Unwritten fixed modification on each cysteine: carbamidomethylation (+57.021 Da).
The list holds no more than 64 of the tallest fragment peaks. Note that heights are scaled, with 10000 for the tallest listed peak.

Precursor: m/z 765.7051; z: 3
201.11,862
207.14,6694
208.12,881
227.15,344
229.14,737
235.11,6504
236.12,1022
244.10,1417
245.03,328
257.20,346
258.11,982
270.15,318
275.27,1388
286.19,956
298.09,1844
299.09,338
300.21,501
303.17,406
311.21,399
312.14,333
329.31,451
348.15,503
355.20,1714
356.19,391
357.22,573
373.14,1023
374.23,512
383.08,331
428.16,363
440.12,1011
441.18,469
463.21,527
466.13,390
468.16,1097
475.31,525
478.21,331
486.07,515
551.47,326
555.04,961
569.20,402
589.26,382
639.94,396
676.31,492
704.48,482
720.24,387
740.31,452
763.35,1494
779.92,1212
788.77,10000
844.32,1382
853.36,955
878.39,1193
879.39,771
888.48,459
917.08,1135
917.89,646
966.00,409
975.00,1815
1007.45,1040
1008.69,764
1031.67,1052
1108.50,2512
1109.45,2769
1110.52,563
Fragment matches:
mz,ion
207.14,a2
235.11,b2
257.20,y2-H2O
258.11,y2-NH3
275.27,y2
348.15,b3
357.22,y3-NH3
463.21,b4
475.31,y4
589.26,y5
639.94,y12++
676.31,y6
704.48,y13++
720.24,b7
763.35,y7
788.77,y15++
853.36,y16++
878.39,y8
917.08,y18++
1007.45,y9
1108.50,y10
Top candidate: YALDGAEPAEGITEDSSNTVKK
Confidence: near certain
Other candidates: nothing close
Elemental formula: C97H155N25O39; Theoretical neutral mass: 2294.0914 Da; Precursor error: +0.9 ppm; Explained intensity: 54%; Backbone bonds with an ion: 15 of 21; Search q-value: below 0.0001; Source protein: Phosphate-binding protein PstS (pstS, P46338); Residues: 180-201; Taxon: Bacillus subtilis; Measured neutral mass: 2294.093 Da; Residues the ladder does not order: Y1-A2, G5-A6, P8-A9, G11-I12, T19-V20

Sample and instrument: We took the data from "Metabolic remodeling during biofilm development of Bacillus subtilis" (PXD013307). The sample was taken from Bacillus subtilis subsp. subtilis NCIB 3610 = ATCC 6051 = DSM 10. Recorded for this sample: strain: NCIB 3610; material: pellicle biofilm cells; time: 32 h. The peptides come from proteins digested with trypsin. MS2 fragmentation method: HCD. Fragments were measured at unit resolution, so match them within 0.5 m/z.